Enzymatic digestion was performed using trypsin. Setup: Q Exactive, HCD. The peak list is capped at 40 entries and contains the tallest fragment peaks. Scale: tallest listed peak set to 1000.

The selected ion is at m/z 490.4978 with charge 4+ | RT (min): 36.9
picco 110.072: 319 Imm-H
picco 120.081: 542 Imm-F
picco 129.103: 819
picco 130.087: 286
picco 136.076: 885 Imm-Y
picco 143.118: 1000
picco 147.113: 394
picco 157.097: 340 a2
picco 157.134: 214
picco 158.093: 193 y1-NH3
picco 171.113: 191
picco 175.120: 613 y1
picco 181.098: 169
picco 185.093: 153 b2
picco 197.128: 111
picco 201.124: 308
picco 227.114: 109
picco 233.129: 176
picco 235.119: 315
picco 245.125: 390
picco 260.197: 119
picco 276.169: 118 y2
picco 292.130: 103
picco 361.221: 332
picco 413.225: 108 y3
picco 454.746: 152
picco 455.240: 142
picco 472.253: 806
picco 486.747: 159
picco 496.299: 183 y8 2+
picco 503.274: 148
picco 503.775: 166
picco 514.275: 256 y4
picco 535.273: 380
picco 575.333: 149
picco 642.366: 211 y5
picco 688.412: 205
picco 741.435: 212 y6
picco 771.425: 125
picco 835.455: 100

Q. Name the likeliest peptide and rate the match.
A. SPYQEFTDHLVKTHTR (0.99)

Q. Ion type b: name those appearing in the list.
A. b2.

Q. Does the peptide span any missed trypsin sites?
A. 1 left uncut: after K12.

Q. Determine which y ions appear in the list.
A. y1, y2, y3, y4, y5, y6 and y8.